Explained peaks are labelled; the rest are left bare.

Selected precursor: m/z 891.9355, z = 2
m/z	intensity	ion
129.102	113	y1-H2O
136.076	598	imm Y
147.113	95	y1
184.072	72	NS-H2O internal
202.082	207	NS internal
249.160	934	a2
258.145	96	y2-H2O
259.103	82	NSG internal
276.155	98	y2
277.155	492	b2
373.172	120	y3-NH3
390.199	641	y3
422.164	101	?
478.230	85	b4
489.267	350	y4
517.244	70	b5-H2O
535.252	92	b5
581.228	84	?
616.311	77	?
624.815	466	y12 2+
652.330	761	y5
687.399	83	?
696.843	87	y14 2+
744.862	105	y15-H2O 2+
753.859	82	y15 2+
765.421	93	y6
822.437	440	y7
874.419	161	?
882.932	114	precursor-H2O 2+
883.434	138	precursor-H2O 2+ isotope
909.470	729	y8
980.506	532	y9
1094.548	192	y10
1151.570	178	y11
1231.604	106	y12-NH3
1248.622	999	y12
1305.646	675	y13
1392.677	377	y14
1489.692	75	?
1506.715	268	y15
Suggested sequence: YINSGPGNASGIYVNEK [almost certain]
Formula: C78H119N21O27
Mass error: -1.1 ppm
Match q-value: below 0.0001
Source protein: Kynureninase (kynU, F0RAN9)
Protein's organism: Cellulophaga lytica
Observed mass: 1781.856 Da
Order not fixed by the main ion series: Y1-I2

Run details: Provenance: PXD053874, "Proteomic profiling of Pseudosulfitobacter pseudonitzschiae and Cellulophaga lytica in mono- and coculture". Organisms in this study: Cellulophaga lytica and Pseudosulfitobacter pseudonitzschiae. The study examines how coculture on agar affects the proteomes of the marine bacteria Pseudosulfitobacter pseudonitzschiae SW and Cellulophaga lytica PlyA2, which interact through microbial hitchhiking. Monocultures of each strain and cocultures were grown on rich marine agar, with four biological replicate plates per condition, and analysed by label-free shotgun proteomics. Sample conditions: material: cells from agar colonies; medium: RMAR agar (1.2% agar). The proteins had been digested by trypsin. Instrument: Orbitrap Exploris 480, HCD.